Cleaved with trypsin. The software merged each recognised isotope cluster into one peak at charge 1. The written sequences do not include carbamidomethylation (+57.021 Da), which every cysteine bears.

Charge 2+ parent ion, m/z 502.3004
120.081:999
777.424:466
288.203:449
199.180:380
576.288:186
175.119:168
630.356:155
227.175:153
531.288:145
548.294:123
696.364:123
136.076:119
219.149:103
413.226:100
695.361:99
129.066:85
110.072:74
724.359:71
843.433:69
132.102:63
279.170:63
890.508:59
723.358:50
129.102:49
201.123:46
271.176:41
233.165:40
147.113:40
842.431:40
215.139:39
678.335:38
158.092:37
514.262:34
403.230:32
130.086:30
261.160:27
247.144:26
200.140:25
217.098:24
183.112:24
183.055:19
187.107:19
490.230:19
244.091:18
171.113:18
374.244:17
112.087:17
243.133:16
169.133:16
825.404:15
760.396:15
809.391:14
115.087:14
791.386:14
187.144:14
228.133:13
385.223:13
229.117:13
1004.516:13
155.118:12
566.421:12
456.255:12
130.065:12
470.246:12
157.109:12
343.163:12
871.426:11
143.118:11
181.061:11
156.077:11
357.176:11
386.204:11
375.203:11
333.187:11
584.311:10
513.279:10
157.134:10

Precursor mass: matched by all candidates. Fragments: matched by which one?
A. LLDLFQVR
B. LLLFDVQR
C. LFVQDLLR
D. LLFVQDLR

D: LLFVQDLR. The b and y ions that match come to 4 for A, 4 for B, 4 for C and 9 for D.

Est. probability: 99%
Peak labels: 120.081 (imm F), 777.424 (y6), 288.203 (y2), 199.180 (a2), 175.119 (y1), 630.356 (y5), 227.175 (b2), 531.288 (y4), 219.149 (int FV-CO), 890.508 (y7), 201.123 (int DL-CO), 271.176 (y2-NH3), 233.165 (int LF-CO), 158.092 (y1-NH3), 514.262 (y4-NH3), 403.230 (y3), 261.160 (int LF), 247.144 (int FV), 200.140 (int VQ-CO), 490.230 (int FVQD), 244.091 (int QD), 374.244 (b3), 112.087 (imm R-NH3), 760.396 (y6-NH3), 228.133 (int VQ), 385.223 (y3-H2O), 229.117 (int DL), 157.109 (y1-H2O), 343.163 (int VQD), 357.176 (int QDL), 386.204 (y3-NH3), 375.203 (int FVQ), 513.279 (y4-H2O)